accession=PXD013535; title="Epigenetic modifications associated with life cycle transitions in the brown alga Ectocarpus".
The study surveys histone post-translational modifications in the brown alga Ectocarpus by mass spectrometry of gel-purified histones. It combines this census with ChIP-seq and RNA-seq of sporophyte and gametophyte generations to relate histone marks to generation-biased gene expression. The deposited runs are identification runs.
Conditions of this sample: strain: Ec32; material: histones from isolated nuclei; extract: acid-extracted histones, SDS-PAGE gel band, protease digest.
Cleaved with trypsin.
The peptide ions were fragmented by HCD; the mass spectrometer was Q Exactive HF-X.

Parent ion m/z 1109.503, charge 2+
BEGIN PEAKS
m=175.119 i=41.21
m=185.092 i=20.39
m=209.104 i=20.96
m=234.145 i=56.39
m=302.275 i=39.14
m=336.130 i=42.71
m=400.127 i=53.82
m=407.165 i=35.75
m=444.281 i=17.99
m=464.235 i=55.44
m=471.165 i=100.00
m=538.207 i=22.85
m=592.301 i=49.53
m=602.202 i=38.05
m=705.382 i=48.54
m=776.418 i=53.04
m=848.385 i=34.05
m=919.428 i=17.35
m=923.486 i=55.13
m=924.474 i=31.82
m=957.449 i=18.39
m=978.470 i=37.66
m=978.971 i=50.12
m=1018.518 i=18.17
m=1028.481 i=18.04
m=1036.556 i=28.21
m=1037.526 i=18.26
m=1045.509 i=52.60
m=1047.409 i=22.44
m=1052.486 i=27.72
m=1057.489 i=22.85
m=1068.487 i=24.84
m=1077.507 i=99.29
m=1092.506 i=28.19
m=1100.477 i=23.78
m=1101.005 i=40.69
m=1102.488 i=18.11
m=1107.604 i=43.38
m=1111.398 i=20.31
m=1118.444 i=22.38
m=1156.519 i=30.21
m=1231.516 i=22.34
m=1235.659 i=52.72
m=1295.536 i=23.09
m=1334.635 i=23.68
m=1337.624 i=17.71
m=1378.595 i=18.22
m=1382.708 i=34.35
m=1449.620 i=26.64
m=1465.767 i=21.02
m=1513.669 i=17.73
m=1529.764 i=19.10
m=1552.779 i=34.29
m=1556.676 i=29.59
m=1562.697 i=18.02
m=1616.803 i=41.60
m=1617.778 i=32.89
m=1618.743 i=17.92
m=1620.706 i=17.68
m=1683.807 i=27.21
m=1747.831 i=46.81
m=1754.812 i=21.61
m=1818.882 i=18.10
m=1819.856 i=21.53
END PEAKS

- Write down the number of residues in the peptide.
  The peptide is 20 residues long.

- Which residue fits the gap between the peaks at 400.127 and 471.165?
  The distance between the peaks is 71.038, which fits the residue mass of alanine (A), 71.037.

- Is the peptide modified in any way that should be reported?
  Yes. Reportable: oxidation on M2 and oxidation on M7.

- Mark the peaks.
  {"234.145": "y2", "464.235": "y4", "592.301": "y5", "705.382": "y6", "776.418": "y7", "923.486": "y8", "1036.556": "y9", "1107.604": "y10", "1235.659": "y12", "1382.708": "y13", "1529.764": "y14", "1616.803": "y15", "1747.831": "y16", "1818.882": "y17", "978.470": "y18^2", "400.127": "b3", "471.165": "b4", "602.202": "b5", "1111.398": "b10", "1295.536": "b12", "1465.767": "y14-CH4SO", "336.130": "b3-CH4SO", "407.165": "b4-CH4SO", "538.207": "b5-CH4SO", "1047.409": "b10-CH4SO", "1118.444": "b11-CH4SO", "1231.516": "b12-CH4SO", "1378.595": "b13-CH4SO", "1449.620": "b14-CH4SO", "1077.507": "prec-CH4SO^2", "1100.477": "prec-H2O^2", "1101.005": "prec-NH3^2", "209.104": "internal-HA", "978.971": "y18^2 isotope"}

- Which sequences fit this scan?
  DM[Oxidation]HAMSM[Oxidation]FGAALFALQTESK (99%)